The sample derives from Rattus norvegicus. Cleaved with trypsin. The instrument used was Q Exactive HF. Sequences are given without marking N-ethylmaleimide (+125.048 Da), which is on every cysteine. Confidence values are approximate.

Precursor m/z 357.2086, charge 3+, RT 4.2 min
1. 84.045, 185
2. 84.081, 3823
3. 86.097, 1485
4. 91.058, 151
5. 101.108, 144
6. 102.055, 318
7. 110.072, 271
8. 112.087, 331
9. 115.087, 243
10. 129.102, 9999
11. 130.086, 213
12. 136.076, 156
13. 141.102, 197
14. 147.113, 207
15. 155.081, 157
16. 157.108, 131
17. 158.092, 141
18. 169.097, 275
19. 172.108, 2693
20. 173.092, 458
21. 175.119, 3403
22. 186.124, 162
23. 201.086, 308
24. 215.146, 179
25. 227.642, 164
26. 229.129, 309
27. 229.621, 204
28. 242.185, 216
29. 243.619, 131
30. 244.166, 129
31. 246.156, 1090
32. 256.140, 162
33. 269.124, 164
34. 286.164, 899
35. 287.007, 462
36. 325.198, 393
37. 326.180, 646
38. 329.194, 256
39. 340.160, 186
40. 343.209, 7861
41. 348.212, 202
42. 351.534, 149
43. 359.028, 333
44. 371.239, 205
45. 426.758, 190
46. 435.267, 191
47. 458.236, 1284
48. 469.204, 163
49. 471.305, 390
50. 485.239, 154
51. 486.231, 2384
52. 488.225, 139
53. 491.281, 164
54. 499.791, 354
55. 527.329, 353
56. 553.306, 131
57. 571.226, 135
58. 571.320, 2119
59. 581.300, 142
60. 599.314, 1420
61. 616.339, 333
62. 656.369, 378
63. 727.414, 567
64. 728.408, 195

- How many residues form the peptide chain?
  Its length is 9 residues.

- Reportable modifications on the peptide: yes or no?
  No.

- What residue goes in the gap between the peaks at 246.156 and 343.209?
  The step is 97.053; proline (P) has residue mass 97.053 and matches it.

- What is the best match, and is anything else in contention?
  AERELKPAR [near certain]

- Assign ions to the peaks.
  84.045,immonium E-H2O
84.081,immonium K-NH3
86.097,immonium L/I
101.108,immonium K
102.055,immonium E
112.087,immonium R-NH3
141.102,int(PA-CO)
157.108,y1-H2O
158.092,y1-NH3
169.097,int(PA)
172.108,y3^2
173.092,a2
175.119,y1
201.086,b2
227.642,y4-NH3^2
229.129,y2-NH3
242.185,int(LK)
243.619,b4^2
246.156,y2
325.198,y3-H2O
326.180,y3-NH3
329.194,a3
340.160,b3-NH3
343.209,y3
348.212,y6-H2O^2
351.534,precursor-NH3^3
426.758,y7-NH3^2
435.267,y7^2
458.236,a4
469.204,b4-NH3
471.305,y4
486.231,b4
491.281,y8-NH3^2
499.791,y8^2
527.329,int(RELK)
571.320,a5
581.300,b5-H2O
599.314,b5
727.414,b6